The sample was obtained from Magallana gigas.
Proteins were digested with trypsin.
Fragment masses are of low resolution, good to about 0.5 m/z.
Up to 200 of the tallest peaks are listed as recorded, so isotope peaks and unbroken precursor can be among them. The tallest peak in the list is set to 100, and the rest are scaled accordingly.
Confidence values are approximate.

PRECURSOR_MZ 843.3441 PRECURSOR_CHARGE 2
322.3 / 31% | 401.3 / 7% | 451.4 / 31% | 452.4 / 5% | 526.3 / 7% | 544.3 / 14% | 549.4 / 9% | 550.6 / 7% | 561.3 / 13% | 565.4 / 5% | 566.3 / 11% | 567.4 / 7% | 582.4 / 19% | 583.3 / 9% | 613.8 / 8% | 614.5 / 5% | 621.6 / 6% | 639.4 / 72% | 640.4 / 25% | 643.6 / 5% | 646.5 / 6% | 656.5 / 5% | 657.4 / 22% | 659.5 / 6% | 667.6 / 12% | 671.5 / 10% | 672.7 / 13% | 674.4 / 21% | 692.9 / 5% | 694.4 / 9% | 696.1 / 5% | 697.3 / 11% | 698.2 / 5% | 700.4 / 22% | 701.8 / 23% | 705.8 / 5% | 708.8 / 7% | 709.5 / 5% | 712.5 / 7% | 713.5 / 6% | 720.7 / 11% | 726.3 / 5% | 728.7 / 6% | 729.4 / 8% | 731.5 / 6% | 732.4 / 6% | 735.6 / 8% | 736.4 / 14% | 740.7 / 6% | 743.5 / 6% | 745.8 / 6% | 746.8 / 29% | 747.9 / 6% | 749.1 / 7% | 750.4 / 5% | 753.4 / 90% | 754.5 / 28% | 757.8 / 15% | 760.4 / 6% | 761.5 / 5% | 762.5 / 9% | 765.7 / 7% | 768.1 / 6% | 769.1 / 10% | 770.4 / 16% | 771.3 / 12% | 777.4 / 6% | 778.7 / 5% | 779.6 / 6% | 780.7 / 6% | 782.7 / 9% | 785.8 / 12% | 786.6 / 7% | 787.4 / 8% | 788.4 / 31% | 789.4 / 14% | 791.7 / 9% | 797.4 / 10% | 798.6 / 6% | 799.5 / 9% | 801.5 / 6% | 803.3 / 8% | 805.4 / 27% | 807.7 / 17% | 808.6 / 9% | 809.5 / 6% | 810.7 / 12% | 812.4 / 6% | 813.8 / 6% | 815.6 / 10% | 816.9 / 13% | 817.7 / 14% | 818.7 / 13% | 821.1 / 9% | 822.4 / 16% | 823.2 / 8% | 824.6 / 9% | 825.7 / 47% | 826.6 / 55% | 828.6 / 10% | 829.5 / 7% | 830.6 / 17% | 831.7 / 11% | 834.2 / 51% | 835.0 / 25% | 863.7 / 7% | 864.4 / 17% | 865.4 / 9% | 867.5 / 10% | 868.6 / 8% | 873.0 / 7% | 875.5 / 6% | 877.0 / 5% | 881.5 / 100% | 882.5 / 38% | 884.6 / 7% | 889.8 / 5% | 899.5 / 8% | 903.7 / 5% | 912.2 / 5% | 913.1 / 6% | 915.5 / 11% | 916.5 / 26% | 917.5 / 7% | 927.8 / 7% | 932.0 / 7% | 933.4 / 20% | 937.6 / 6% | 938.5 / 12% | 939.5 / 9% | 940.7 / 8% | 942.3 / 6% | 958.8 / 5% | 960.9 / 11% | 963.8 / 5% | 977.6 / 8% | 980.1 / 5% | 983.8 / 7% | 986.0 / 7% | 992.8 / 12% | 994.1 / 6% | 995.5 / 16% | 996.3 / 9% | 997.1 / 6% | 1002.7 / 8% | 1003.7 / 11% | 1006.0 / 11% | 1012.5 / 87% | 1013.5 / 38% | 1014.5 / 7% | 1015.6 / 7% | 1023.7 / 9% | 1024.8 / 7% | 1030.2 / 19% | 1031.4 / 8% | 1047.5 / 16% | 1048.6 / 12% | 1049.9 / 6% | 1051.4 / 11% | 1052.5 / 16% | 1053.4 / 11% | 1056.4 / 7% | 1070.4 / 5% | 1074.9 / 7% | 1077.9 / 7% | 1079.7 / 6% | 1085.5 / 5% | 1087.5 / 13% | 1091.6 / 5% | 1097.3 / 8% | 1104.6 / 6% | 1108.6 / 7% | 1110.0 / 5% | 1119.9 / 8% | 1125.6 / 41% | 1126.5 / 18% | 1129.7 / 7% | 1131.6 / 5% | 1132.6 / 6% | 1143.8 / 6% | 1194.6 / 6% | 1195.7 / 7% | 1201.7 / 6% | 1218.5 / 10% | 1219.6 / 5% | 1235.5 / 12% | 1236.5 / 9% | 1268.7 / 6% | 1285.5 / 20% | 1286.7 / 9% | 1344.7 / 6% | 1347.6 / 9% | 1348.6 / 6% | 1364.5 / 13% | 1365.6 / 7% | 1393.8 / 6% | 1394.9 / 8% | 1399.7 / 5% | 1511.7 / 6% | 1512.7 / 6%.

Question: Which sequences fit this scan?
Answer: DGNNC[+57.0215]LMQNGMEFR (prob. 0.99)

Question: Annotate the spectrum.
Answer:
mz,ion
322.3,y2+
451.4,y3+
452.4,y3+ 13C
544.3,b5-NH3+
561.3,b5+
565.4,y4-NH3+
582.4,y4+
583.3,y4+ 13C
639.4,y5+
640.4,y5+ 13C
657.4,b6-NH3+
674.4,b6+
700.4,y11++
736.4,y6-NH3+
753.4,y6+
754.5,y6+ 13C
787.4,b7-H2O+
788.4,b7-NH3+
789.4,b7-NH3+ 13C
805.4,b7+
834.2,parent-H2O++
864.4,y7-NH3+
865.4,y7-NH3+ 13C
881.5,y7+
882.5,y7+ 13C
915.5,b8-H2O+
933.4,b8+
995.5,y8-NH3+
996.3,y8-NH3+ 13C
1012.5,y8+
1013.5,y8+ 13C
1047.5,b9+
1048.6,b9+ 13C
1087.5,b10-NH3+
1108.6,y9-NH3+
1125.6,y9+
1126.5,y9+ 13C
1218.5,b11-NH3+
1219.6,b11-NH3+ 13C
1235.5,b11+
1236.5,b11+ 13C
1285.5,y10+
1347.6,b12-NH3+
1348.6,b12-NH3+ 13C
1364.5,b12+
1365.6,b12+ 13C
1399.7,y11+
1511.7,b13+
1512.7,b13+ 13C

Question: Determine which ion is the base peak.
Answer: At m/z 881.5 the ion is y7+, which denotes the last 7 residues (QNGMEFR), charge 1+.